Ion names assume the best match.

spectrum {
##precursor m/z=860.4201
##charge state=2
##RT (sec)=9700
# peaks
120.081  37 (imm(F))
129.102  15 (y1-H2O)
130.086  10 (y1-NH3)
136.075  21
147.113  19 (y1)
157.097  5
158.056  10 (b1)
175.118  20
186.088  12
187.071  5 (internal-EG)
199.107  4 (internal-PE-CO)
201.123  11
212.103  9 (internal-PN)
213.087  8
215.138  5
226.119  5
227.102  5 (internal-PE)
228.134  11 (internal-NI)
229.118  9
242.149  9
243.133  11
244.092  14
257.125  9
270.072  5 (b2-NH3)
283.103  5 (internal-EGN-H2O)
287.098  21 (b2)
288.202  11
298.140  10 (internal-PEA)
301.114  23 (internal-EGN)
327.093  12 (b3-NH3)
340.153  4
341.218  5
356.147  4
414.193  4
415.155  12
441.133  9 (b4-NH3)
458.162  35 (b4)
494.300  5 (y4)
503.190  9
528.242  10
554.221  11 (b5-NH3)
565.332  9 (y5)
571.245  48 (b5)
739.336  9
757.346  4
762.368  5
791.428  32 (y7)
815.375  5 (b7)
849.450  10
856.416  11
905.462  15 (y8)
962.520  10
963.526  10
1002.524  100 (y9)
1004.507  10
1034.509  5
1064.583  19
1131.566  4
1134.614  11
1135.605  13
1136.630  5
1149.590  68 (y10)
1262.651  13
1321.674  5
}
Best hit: (+43.01)-NEGNIFPNPEATFVK (0.99)
Mods: carbamylation on the N-terminus | Bonds covered: 10 of 14 | Source protein: FACT complex subunit SPT16 (SUPT16H, Q9Y5B9) | Protein positions: 582-596 | Taxon: Homo sapiens | Residues the ladder does not order: G3-N4, P9-E10, T12-V14

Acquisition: This sample is of Homo sapiens origin. The sample: run type: fraction series; strain: HEK293; material: cells; dose: 250 µg peptide; fraction: 01. The enzyme used for digestion was trypsin. How were the ions fragmented? By HCD.